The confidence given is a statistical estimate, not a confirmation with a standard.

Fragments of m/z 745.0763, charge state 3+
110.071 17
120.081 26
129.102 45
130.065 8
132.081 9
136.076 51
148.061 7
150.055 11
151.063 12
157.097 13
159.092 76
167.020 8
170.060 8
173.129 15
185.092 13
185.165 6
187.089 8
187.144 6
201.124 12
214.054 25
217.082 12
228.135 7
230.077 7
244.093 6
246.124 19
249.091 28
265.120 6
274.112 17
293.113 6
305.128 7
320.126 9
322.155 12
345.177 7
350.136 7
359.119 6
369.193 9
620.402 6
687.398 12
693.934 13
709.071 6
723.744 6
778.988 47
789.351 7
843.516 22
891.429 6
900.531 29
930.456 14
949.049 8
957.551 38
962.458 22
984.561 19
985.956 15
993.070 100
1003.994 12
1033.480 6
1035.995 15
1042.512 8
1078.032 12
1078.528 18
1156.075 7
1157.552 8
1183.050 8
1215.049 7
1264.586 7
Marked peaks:
120.08  immonium F
185.09  b2-64
228.14  y4-17^2+
249.09  b2
320.13  b3
620.40  y11^2+
693.93  y12^2+
723.74  p-64^3+
778.99  y14^2+
843.52  y15^2+
900.53  y16^2+
957.55  y17^2+
984.56  y18-17^2+
993.07  y18^2+
Candidates:
1. TM[Oxidation]ANNEGLFSLVARKLSRPL | probable
Chemical formula: C97H165N29O29S
Mass error: +1.0 ppm
Bond coverage: 7 of 19
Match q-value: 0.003
Taxon: Homo sapiens
Measured neutral mass: 2232.207 Da
Order not fixed by the main ion series: T1-M2, G7-L8, S10-L20

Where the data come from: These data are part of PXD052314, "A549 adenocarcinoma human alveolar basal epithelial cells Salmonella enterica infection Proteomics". Organisms in this study: Escherichia coli and Homo sapiens. The sample: strain: A549; material: cells. Protease digestion: not performed. Mass spectrometer Orbitrap Exploris 480, fragmentation HCD.